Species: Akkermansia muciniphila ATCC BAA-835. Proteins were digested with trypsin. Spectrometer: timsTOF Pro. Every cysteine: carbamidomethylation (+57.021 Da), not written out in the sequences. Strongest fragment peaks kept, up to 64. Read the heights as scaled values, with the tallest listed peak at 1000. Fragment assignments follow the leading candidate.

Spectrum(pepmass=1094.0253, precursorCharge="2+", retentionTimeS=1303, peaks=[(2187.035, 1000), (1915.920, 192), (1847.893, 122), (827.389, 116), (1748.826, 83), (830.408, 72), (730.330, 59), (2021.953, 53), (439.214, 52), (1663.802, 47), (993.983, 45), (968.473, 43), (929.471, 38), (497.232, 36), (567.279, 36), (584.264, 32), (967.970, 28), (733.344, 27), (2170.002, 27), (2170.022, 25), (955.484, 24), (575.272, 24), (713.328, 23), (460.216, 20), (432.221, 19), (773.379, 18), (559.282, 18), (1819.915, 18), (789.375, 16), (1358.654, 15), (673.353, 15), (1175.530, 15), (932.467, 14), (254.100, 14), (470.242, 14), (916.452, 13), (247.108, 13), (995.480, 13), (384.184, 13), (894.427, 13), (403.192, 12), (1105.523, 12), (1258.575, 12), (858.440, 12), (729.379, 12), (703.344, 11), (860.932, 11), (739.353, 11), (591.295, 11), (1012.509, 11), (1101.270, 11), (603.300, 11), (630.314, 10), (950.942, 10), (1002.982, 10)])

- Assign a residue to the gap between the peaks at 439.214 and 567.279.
  The observed gap, 128.065, agrees with the residue mass of glutamine (Q), 128.059.

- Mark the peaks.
  y4+ = 439.214; y5+ +Q = 567.279; y6+ +Y = 730.330; y7+ +P = 827.389; y8+ +K = 955.484; y9+ +G = 1012.509; y11+ +DM = 1258.575; y17+ = 1915.920; y18++ +A = 993.983; b5+ = 497.232; b6+ +S = 584.264; b8+ +FV = 830.408; b9+ +V = 929.471; b11+ +DM = 1175.530; b16+ = 1748.826; b17+ +V = 1847.893; b18++ +S = 967.970; b19+ +S = 2021.953; y9-NH3+ = 995.480; b7-H2O+ = 713.328; b19-NH3++ = 1002.982; parent+ = 2187.035; internal APQS = 384.184; internal PQSF = 460.216; internal PQSFV = 559.282; b18++ M+1 = 968.473

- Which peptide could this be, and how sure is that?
  1. AEAPQSFVVDMGKPYQVSSF: 99%

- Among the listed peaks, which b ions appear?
  b5, b6, b8, b9, b11, b16, b17, b18 and b19.

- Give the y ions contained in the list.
  y4, y5, y6, y7, y8, y9, y11, y17 and y18.

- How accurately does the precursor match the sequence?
  From the calculated m/z, 1094.0250, an error of +0.3 ppm follows.

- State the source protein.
  alpha-L-fucosidase (Amuc_0392, B2UNB9), residues 603 to 622.